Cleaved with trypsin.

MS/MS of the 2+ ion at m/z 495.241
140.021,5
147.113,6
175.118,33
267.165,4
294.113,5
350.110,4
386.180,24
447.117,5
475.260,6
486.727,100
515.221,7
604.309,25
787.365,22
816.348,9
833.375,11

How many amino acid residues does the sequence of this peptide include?
8 amino acid residues.

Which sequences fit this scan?
RNDENSVR
Probability: 98%

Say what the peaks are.
mz,ion
486.727,precursor-NH3²⁺
175.118,y1
604.309,y5
386.180,b3
833.375,y7
816.348,y7-NH3
515.221,b4
475.260,y4

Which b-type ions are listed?
b3 and b4.

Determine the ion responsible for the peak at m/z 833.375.
Assignment for m/z 833.375: y7, i.e. the last 7 residues (NDENSVR), charge 1+.